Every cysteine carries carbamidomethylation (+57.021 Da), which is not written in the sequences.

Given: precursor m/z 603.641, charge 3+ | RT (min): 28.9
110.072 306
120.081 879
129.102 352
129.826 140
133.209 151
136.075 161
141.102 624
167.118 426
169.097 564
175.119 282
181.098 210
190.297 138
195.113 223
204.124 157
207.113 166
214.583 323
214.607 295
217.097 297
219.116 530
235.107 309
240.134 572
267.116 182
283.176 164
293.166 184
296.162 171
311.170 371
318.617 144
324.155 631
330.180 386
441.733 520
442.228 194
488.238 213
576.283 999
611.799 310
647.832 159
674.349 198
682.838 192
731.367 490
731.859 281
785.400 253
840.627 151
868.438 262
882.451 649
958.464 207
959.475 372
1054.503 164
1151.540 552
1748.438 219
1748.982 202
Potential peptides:
1. FSLPAAAPGEHGSQAAAAR, confident
Formula: C78H121N25O25
Calculated monoisotopic mass: 1807.8965 Da
Backbone bonds with an ion: 9 of 18
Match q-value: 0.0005
Source protein: E3 ubiquitin-protein ligase TRIM7 (TRIM7, Q9C029)
Location: 106-124
Precursor neutral mass: 1807.901 Da
Order taken from the database: F1-S2, L3-P4, G9-E10, Q14-A18
Fragment matches: 576.283 (y12++), 120.081 (F immonium), 240.134 (int(PAA)), 1151.540 (y12+), 731.367 (y8+), 330.180 (b3-H2O+), 311.170 (int(PAAA)), 611.799 (b13++), 235.107 (b2+), 110.072 (H immonium), 217.097 (b2-H2O+), 175.119 (y1+), 868.438 (y9+), 674.349 (y7+), 682.838 (y15++), 207.113 (a2+), 1054.503 (y11+)

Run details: This sample is of Homo sapiens origin. The study identifies proteins associated with VCX3A in the nuclei of A375 melanoma and PC-9 lung adenocarcinoma cells. Cells carrying a doxycycline-inducible 3xFlag-VCX3A construct were grown with or without doxycycline, and the uninduced samples served as matched anti-Flag immunoprecipitation controls. Sample details: material: nuclear extract; genotype: doxycycline-inducible 3xFlag-VCX3A; extract: anti-Flag immunoprecipitate. Protease: trypsin. Data were collected with HCD fragmentation on Q Exactive HF.